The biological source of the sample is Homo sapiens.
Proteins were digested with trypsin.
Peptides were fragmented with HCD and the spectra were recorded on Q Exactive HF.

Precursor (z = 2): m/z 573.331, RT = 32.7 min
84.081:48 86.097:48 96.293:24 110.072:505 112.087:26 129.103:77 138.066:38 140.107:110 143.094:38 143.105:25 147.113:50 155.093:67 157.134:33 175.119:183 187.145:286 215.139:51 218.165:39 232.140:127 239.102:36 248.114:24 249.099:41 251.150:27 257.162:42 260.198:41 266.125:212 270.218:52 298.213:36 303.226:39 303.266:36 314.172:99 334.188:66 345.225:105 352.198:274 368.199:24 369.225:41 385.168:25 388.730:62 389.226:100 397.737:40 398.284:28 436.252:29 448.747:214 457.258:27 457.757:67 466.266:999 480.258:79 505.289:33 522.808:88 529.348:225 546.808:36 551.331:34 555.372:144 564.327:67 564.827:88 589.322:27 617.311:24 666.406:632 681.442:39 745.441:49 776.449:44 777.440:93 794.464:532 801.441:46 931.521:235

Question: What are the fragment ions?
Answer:
  175.119 y(1)+
  232.140 y(2)+
  345.225 y(3)+
  529.348 y(4)+
  666.406 y(5)+
  794.464 y(6)+
  397.737 y(6)++
  931.521 y(7)+
  466.266 y(7)++
  522.808 y(8)++
  215.139 b(2)+
  352.198 b(3)+
  480.258 b(4)+
  617.311 b(5)+
  801.441 b(6)+
  777.440 y(6)-NH3+
  389.226 y(6)-NH3++
  334.188 b(3)-H2O+
  187.145 a(2)+
  589.322 a(5)+
  564.327 parent-H2O++
  251.150 LH internal
  266.125 HQ internal
  270.218 K(prop)L-CO internal
  298.213 K(prop)L internal
  86.097 Imm-L/I
  110.072 Imm-H
  112.087 Imm-R-NH3
  564.827 parent-H2O++ isotope

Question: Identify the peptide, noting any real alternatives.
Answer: TLHQHK(prop)LGR
Confidence: 90%
Not ruled out: n/a

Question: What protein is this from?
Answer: DNA damage-binding protein 2 (DDB2, Q92466), residues 72 to 80.